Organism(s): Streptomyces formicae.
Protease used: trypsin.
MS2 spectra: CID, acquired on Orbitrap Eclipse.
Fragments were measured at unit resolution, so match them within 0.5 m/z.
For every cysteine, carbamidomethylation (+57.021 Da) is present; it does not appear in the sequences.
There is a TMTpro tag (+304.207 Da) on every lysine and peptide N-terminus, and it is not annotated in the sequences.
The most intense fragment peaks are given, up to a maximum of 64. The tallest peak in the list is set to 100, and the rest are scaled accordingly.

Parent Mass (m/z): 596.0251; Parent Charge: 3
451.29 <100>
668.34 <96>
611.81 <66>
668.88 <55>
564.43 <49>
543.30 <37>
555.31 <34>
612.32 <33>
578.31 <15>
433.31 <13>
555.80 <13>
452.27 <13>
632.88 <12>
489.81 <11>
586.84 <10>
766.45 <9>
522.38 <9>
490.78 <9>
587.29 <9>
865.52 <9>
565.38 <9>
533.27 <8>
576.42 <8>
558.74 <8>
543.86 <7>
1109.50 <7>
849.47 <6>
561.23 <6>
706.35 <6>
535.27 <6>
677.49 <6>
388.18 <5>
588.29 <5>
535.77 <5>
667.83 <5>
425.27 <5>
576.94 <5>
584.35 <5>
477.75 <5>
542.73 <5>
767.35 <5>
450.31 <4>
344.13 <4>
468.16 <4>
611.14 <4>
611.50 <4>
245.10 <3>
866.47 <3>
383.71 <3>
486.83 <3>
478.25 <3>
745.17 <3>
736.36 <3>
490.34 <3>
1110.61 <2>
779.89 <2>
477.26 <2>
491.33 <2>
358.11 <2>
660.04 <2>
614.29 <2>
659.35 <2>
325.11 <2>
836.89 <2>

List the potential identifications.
{"YVAQVDELLK": "almost certain, 99%"}

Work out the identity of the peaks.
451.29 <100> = y1
668.34 <96> = b9++
611.81 <66> = b8++
668.88 <55> = ?
564.43 <49> = y2
543.30 <37> = ?
555.31 <34> = b7++
612.32 <33> = ?
578.31 <15> = ?
433.31 <13> = b5++ or y1-H2O
555.80 <13> = ?
452.27 <13> = y1 13C
632.88 <12> = ?
489.81 <11> = ?
586.84 <10> = ?
766.45 <9> = b4
522.38 <9> = ?
490.78 <9> = ?
587.29 <9> = ?
865.52 <9> = b5
565.38 <9> = y2 13C
533.27 <8> = ?
576.42 <8> = ?
558.74 <8> = ?
543.86 <7> = ?
1109.50 <7> = b7
849.47 <6> = ?
561.23 <6> = ?
706.35 <6> = ?
535.27 <6> = ?
677.49 <6> = y3
388.18 <5> = ?
588.29 <5> = ?
535.77 <5> = ?
667.83 <5> = ?
425.27 <5> = ?
576.94 <5> = ?
584.35 <5> = ?
477.75 <5> = ?
542.73 <5> = ?
767.35 <5> = b4 13C
450.31 <4> = ?
344.13 <4> = ?
468.16 <4> = b1
611.14 <4> = ?
611.50 <4> = ?
245.10 <3> = ?
866.47 <3> = b5 13C
383.71 <3> = ?
486.83 <3> = ?
478.25 <3> = ?
745.17 <3> = ?
736.36 <3> = ?
490.34 <3> = ?
1110.61 <2> = b7 13C
779.89 <2> = ?
477.26 <2> = ?
491.33 <2> = ?
358.11 <2> = ?
660.04 <2> = ?
614.29 <2> = ?
659.35 <2> = ?
325.11 <2> = ?
836.89 <2> = ?

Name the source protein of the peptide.
Ribosome-recycling factor (frr, A0A291QH91), residues 167 to 176.

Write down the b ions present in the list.
b1, b4, b5, b7, b8 and b9.